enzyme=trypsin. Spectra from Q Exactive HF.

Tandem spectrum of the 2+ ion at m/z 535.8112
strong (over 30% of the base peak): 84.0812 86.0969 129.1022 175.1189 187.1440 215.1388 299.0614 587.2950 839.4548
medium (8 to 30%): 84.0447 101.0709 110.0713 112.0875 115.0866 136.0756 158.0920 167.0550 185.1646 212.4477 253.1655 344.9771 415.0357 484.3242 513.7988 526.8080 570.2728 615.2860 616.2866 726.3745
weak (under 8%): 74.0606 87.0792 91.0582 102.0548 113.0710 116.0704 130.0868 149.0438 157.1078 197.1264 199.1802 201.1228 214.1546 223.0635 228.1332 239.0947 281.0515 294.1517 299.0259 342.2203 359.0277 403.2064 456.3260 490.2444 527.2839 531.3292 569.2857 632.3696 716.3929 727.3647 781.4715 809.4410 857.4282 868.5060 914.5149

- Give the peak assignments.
  86.0969 -> imm(L/I) | 187.1440 -> a2 | 587.2950 -> y5 | 175.1189 -> y1 | 215.1388 -> b2 | 839.4548 -> y7-NH3 | 726.3745 -> y6-NH3 | 112.0875 -> imm(R-NH3) | 484.3242 -> b4 | 526.8080 -> precursor-H2O^2 | 570.2728 -> y5-NH3 | 158.0920 -> y1-NH3 | 490.2444 -> y4 | 74.0606 -> a1 | 569.2857 -> y5-H2O | 294.1517 -> y5^2 | 456.3260 -> a4 | 157.1078 -> y1-H2O | 197.1264 -> b2-H2O

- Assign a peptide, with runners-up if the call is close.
  TLIRPPMSR (95%)